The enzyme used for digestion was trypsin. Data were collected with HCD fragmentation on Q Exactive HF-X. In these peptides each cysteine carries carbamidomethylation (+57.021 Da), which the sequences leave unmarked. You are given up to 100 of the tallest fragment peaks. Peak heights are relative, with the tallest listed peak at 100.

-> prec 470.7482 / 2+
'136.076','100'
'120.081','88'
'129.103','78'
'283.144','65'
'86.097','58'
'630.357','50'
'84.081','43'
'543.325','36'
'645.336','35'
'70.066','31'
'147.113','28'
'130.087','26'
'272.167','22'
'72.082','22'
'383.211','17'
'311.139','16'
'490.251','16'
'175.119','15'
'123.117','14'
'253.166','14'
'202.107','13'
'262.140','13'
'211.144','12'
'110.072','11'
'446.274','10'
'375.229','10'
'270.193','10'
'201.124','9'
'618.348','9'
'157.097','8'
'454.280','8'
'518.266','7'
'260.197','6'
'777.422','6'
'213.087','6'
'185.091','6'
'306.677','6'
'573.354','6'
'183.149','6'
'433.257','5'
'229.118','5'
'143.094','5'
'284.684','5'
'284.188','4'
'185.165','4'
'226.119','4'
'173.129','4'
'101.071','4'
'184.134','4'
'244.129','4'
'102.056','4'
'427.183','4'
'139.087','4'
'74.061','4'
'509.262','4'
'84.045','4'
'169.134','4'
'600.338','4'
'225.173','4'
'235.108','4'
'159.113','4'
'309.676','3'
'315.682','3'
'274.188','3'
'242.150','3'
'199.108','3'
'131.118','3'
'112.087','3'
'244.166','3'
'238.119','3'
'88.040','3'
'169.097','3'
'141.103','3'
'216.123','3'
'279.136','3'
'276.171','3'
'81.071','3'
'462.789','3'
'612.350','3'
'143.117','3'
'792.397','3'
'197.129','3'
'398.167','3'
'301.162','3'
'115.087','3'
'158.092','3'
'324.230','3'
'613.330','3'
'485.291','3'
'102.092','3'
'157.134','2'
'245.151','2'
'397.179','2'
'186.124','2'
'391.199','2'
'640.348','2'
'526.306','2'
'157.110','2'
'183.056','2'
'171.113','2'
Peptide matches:
* YFSPASLR - 99%
Mods: none
Precursor error: +0.5 ppm
Neutral mass: 939.482 Da
Order not fixed by the main ion series: A5-L7
Peaks accounted for: 175.119 [y1], 446.274 [y4], 543.325 [y5], 272.167 [y5^2+], 630.357 [y6], 315.682 [y6^2+], 777.422 [y7], 311.139 [b2], 398.167 [b3], 157.110 [y1-18], 158.092 [y1-17], 612.350 [y6-18], 613.330 [y6-17], 306.677 [y6-18^2+], 283.144 [a2], 141.103 [internal-PA-28], 157.097 [internal-SP-28], 169.097 [internal-PA], 173.129 [internal-SL-28], 185.091 [internal-SP], 201.124 [internal-SL], 235.108 [internal-FS], 70.066 [Imm-P], 86.097 [Imm-L/I], 112.087 [Imm-R-17], 120.081 [Imm-F], 136.076 [Imm-Y]
Another precursor seems to contribute: IRYPDFKDLDK, charge 3, m/z 470.59; its peaks: 147.113 [y1], 262.140 [y2], 270.193 [b2], 433.257 [b3], 490.251 [y4], 618.348 [y5], 645.336 [b5]